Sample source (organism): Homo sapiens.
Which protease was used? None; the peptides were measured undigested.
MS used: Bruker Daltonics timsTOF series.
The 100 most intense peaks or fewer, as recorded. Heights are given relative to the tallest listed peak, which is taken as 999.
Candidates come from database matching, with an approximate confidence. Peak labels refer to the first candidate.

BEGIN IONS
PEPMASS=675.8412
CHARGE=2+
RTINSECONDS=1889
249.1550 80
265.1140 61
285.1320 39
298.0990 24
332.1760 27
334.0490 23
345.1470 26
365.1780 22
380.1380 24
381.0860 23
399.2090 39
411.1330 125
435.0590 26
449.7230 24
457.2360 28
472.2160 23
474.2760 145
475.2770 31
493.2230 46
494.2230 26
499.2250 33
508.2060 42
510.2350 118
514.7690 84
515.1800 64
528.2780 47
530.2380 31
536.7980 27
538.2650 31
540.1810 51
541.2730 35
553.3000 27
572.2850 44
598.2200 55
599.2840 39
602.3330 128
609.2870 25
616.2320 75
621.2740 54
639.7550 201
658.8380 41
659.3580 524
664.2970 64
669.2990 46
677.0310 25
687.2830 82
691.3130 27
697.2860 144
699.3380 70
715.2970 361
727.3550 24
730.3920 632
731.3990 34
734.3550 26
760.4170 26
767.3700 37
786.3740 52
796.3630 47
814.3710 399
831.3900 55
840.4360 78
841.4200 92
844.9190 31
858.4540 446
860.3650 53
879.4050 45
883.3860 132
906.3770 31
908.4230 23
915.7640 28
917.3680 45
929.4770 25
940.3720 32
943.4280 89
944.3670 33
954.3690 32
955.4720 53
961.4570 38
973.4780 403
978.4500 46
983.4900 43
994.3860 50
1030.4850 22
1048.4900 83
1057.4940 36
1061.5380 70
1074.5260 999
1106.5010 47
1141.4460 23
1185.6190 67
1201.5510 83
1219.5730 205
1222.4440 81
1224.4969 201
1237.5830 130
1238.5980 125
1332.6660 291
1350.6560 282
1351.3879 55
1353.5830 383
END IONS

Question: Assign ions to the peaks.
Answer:
ion	m/z
y3 +WRI	474.28
y4 +Q	602.33
y5 +G	659.36
y6 +A	730.39
y7 +Q	858.45
y8 +D	973.48
y9 +T	1074.53
y10 +Y	1237.58
b4	493.22
b5 +Q	621.27
b10	1219.57
y7-NH3	841.42
y8-H2O	955.47
y9-NH3	1057.49
b8-NH3	860.37
b10-H2O	1201.55
a2	249.16
precursor	1350.66
int YT	265.11
int YTD	380.14
int YTDQ	508.21
y3 isotope	475.28
b4 isotope	494.22
y6 isotope	731.40
y10 isotope	1238.60

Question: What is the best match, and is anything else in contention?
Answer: IYTDQAGQWRI [near certain]

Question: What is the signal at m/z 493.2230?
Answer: m/z 493.2230 is assigned as b4, that is, the first 4 residues (IYTD), charge 1+.